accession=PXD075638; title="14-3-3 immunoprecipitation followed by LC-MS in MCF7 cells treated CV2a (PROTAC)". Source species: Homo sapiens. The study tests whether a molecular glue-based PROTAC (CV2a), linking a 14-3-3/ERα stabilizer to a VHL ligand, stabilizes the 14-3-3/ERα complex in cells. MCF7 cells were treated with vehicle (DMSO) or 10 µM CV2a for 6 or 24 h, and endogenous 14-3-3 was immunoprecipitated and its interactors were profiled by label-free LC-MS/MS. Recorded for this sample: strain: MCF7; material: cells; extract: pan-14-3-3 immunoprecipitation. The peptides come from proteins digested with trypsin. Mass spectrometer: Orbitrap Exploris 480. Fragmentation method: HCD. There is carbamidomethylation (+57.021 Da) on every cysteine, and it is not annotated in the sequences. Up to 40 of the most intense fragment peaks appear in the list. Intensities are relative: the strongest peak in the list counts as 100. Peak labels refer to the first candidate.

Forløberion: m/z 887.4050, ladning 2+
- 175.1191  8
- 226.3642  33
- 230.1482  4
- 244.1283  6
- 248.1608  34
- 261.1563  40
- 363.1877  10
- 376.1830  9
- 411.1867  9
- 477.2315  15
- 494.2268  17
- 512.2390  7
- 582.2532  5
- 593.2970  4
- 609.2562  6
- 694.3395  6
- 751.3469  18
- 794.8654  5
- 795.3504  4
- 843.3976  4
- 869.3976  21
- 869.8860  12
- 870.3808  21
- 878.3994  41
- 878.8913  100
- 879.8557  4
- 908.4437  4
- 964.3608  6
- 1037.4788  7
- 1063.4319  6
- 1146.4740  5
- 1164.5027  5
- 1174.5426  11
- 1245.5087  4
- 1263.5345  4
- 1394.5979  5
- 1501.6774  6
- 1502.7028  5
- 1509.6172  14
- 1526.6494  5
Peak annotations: 248.16 -> y2, 363.19 -> y3, 494.23 -> y4, 593.30 -> y5, 694.34 -> y6, 908.44 -> y8, 1037.48 -> y9, 1174.54 -> y10, 1501.68 -> y13, 751.35 -> y13 2+, 794.87 -> y14 2+, 1526.65 -> b14, 230.15 -> y2-H2O, 582.25 -> b6-H2O, 964.36 -> b9-NH3, 1063.43 -> b10-NH3, 1164.50 -> b11-NH3, 1263.53 -> b12-NH3, 1394.60 -> b13-NH3, 1509.62 -> b14-NH3, 878.40 -> precursor-H2O 2+, 878.89 -> precursor-NH3 2+
Putative peptide: QGSPTEHEDVTVMDTK, 99%
Modifications: none | Calculated mass: 1772.7887 Da | Bonds covered: 10 of 15 | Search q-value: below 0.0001 | Precursor neutral mass: 1772.795 Da | Stretches of unproven order: Q1-G2, P4-E6, D9-V10, T15-K16